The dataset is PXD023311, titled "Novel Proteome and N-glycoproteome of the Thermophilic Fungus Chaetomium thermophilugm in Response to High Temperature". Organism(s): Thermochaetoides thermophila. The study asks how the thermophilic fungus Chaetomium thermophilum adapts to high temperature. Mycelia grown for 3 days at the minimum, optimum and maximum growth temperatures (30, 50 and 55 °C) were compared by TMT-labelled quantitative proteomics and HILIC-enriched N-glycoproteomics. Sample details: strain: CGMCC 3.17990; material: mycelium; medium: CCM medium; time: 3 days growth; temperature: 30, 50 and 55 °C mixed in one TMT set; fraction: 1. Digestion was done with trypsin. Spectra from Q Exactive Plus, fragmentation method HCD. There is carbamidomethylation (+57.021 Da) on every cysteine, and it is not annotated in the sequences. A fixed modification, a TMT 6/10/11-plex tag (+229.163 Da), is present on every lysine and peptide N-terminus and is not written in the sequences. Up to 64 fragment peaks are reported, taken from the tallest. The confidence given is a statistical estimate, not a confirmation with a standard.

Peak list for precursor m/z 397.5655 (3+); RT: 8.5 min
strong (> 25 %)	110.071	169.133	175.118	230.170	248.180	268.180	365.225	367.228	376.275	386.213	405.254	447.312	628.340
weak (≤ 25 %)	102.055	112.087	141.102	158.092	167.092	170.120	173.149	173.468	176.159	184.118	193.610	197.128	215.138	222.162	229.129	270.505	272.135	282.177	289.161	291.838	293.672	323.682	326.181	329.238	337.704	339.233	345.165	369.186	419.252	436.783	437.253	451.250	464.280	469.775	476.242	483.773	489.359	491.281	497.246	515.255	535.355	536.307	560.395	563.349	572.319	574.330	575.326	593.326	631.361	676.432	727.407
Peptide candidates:
- HPVIQ(+0.98)PGGR (almost certain, 99%)
Mods: deamidation on Q5
Calculated mass: 1189.6770 Da
Precursor mass error: -2.0 ppm
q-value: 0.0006
Source protein: Actin-related protein 3 (CTHT_0004610, G0RXX3)
Taxon: Chaetomium thermophilum
Measured neutral mass: 1189.675 Da
Fragment matches: 110.071 Imm-H; 112.087 Imm-R-17; 158.092 y1-17; 175.118 y1; 184.118 b1^2; 193.610 y4^2; 230.170 tag ion; 272.135 y3-17; 282.177 b3^2; 289.161 y3; 339.233 a1; 367.228 b1; 369.186 y4-17; 386.213 y4; 464.280 b2; 515.255 y5; 535.355 a3; 536.307 PVIQ(+0.98)P internal; 563.349 b3; 593.326 PVIQ(+0.98)PG internal; 628.340 y6; 676.432 b4; 727.407 y7